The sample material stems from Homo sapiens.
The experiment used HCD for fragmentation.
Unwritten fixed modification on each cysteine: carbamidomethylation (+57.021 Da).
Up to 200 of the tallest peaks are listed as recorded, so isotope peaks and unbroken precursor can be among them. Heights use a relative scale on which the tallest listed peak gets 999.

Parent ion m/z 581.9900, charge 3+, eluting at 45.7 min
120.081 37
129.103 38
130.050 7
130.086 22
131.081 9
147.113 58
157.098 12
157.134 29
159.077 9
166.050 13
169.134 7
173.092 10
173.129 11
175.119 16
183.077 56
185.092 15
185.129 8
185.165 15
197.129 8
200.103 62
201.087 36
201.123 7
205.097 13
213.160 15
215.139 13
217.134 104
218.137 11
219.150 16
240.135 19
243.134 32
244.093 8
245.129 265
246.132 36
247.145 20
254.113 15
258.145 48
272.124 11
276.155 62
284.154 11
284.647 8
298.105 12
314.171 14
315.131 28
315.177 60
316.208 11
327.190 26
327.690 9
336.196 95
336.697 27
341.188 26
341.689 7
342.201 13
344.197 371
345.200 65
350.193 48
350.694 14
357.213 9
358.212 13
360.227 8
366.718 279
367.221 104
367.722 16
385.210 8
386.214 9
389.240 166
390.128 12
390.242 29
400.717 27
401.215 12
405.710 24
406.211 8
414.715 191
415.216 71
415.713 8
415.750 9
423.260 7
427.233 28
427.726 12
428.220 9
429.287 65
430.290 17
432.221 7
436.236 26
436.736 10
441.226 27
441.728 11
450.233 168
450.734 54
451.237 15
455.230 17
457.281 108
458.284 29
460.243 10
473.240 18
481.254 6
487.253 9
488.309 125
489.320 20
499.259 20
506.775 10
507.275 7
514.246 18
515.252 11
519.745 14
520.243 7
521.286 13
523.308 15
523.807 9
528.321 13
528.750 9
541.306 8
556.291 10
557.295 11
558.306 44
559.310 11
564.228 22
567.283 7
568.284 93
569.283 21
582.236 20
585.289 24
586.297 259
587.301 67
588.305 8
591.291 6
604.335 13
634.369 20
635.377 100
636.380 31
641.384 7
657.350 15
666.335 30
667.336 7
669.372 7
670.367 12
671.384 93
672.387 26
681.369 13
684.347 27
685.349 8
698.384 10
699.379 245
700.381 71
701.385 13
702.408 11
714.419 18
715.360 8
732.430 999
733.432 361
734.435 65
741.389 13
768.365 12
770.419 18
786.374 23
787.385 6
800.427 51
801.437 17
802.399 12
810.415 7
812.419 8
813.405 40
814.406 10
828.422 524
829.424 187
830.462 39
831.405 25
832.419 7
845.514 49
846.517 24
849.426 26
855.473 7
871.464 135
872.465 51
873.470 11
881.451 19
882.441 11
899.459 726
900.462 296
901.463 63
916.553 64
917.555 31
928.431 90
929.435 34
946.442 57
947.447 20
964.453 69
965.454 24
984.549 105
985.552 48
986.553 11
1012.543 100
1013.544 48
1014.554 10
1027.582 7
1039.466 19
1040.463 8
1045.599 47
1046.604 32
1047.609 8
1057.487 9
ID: SARPSSIEAIPFVIEK [probable]
Theoretical neutral mass: 1742.9567 Da; Precursor error: -4.9 ppm; Intensity explained: 83%; Measured neutral mass: 1742.948 Da
Fragment matches: 120.081 -> immonium F, 129.103 -> y1-H2O+, 130.086 -> y1-NH3+, 131.081 -> a2+, 147.113 -> y1+, 157.098 -> internal PS-CO, 157.134 -> internal AI-CO, 159.077 -> b2+, 173.092 -> internal EA-CO, 173.129 -> internal SI-CO, 183.077 -> internal EA-H2O, 185.092 -> internal PS, 185.129 -> internal AI, 185.165 -> internal VI-CO, 201.087 -> internal EA, 201.123 -> internal SI, 213.160 -> internal VI, 215.139 -> internal IE-CO, 217.134 -> internal PF-CO, 218.137 -> internal PF-CO M+1, 219.150 -> internal FV-CO, 243.134 -> internal IE, 245.129 -> internal PF, 246.132 -> internal PF M+1, 247.145 -> internal FV, 254.113 -> internal PSS-H2O, 258.145 -> y2-H2O+, 272.124 -> internal PSS, 276.155 -> y2+, 284.647 -> b6-H2O++, 314.171 -> internal IEA, 315.177 -> b3+, 341.188 -> b7-H2O++, 341.689 -> b7-H2O++ M+1, 342.201 -> internal VIE, 344.197 -> internal PFV, 345.200 -> internal PFV M+1, 350.193 -> b7++, 350.694 -> b7++ M+1, 358.212 -> internal IPF, 360.227 -> internal FVI, 366.718 -> y6++, 367.221 -> y6++ M+1, 367.722 -> y6++ M+2, 385.210 -> internal PSSI, 389.240 -> y3+, 390.242 -> y3+ M+1, 405.710 -> b8-H2O++, 406.211 -> b8-H2O++ M+1, 414.715 -> b8++, 415.216 -> b8++ M+1, 423.260 -> y7++, 441.226 -> b9-H2O++, 441.728 -> b9-H2O++ M+1, 450.233 -> b9++, 450.734 -> b9++ M+1, 451.237 -> b9++ M+2, 457.281 -> internal IPFV, 458.284 -> internal IPFV M+1, 481.254 -> b5-H2O+, 488.309 -> y4+, 499.259 -> b5+, 506.775 -> b10++, 507.275 -> b10++ M+1, 568.284 -> b6-H2O+, 569.283 -> b6-H2O+ M+1, 585.289 -> internal PSSIEA, 586.297 -> b6+, 587.301 -> b6+ M+1, 588.305 -> b6+ M+2, 635.377 -> y5+, 636.380 -> y5+ M+1, 671.384 -> a7+, 672.387 -> a7+ M+1, 681.369 -> b7-H2O+, 699.379 -> b7+, 700.381 -> b7+ M+1, 701.385 -> b7+ M+2, 714.419 -> y6-H2O+, 732.430 -> y6+, 733.432 -> y6+ M+1, 734.435 -> y6+ M+2, 800.427 -> a8+, 801.437 -> a8+ M+1, 810.415 -> b8-H2O+, 828.422 -> b8+, 829.424 -> b8+ M+1, 845.514 -> y7+, 846.517 -> y7+ M+1, 871.464 -> a9+, 872.465 -> a9+ M+1, 873.470 -> a9+ M+2, 881.451 -> b9-H2O+, 882.441 -> b9-NH3+, 899.459 -> b9+, 900.462 -> b9+ M+1, 901.463 -> b9+ M+2, 916.553 -> y8+, 917.555 -> y8+ M+1, 984.549 -> a10+, 985.552 -> a10+ M+1, 986.553 -> a10+ M+2, 1012.543 -> b10+, 1013.544 -> b10+ M+1, 1014.554 -> b10+ M+2, 1027.582 -> y9-H2O+, 1045.599 -> y9+, 1046.604 -> y9+ M+1, 1047.609 -> y9+ M+2